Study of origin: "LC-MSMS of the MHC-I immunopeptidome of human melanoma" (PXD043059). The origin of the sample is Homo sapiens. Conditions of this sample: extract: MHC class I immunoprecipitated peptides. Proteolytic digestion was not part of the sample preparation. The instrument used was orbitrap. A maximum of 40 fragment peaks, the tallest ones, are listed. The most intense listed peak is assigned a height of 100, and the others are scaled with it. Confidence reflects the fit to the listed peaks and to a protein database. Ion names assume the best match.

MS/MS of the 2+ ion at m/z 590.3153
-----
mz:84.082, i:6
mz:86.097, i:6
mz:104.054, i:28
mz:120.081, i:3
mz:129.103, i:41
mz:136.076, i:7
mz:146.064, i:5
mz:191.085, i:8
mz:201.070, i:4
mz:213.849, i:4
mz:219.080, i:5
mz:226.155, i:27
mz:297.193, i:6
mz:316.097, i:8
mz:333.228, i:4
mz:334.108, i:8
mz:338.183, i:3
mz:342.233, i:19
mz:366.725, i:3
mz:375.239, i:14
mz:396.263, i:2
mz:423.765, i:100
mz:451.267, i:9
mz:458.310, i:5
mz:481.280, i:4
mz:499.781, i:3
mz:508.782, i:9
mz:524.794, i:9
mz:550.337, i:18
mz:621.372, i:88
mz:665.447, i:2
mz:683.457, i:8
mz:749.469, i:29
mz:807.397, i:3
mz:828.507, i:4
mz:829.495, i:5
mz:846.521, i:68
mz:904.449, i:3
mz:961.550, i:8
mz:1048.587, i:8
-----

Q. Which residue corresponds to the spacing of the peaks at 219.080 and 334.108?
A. Between the peaks lies a gap of 115.028, matching aspartate (D), for which the residue mass is 115.027.

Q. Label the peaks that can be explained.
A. 338.183 y2, 451.267 y3, 550.337 y4, 621.372 y5, 749.469 y6, 375.239 y6^2, 846.521 y7, 423.765 y7^2, 961.550 y8, 481.280 y8^2, 1048.587 y9, 524.794 y9^2, 219.080 b2, 334.108 b3, 499.781 b9^2, 366.725 y6-NH3^2, 829.495 y7-NH3, 201.070 b2-H2O, 316.097 b3-H2O, 191.085 a2, 226.155 int. PK, 297.193 int. PKA, 396.263 int. PKAV, 665.447 int. PKAVLR, 84.082 imm(K-NH3), 86.097 imm(L/I), 104.054 imm(M), 136.076 imm(Y)

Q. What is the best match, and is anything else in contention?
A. MSDPKAVLRY - secure

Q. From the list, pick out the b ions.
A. b2, b3 and b9.